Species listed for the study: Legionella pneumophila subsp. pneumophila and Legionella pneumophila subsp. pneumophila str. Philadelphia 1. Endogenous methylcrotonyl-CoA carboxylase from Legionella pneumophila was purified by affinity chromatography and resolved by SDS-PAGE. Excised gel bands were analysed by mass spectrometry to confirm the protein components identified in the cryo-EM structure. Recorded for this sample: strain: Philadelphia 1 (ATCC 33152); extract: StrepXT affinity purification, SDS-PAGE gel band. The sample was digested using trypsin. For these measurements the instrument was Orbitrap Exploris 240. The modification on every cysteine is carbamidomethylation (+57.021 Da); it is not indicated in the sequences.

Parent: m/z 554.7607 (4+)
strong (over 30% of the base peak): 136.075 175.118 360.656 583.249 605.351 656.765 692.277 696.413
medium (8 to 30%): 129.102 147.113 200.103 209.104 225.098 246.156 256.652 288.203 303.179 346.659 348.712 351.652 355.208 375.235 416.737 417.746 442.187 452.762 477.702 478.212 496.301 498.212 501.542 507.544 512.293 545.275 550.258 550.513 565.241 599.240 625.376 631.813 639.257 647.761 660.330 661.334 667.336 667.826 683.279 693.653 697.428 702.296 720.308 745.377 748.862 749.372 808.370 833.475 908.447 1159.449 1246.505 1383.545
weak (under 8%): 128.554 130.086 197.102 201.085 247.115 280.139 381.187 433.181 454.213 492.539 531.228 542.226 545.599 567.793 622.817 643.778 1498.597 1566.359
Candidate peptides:
- HSGVSDHYAENDAHALH[+15.9949]LAR [55%]
Fragment ions: 175.118 [y1], 246.156 [y2], 512.293 [y4], 256.652 [y4++], 625.376 [y5], 696.413 [y6], 348.712 [y6++], 833.475 [y7], 452.762 [y8++], 631.813 [y11++], 667.336 [y12++], 748.862 [y13++], 545.275 [y14+++], 693.653 [y19+++], 225.098 [b2], 381.187 [b4], 583.249 [b6], 720.308 [b7], 360.656 [b7++], 442.187 [b8++], 477.702 [b9++], 542.226 [b10++], 599.240 [b11++], 656.765 [b12++], 1383.545 [b13], 692.277 [b13++], 507.544 [b14+++], 531.228 [b15+++], 622.817 [y11-H2O++], 565.241 [b6-H2O], 702.296 [b7-H2O], 351.652 [b7-H2O++], 433.181 [b8-H2O++], 647.761 [b12-H2O++], 683.279 [b13-H2O++], 197.102 [a2], 550.258 [precursor-H2O++++], 550.513 [precursor-NH3++++], 201.085 [int(AE)], 209.104 [int(AH)], 280.139 [int(AHA)], 136.075 [Imm-Y]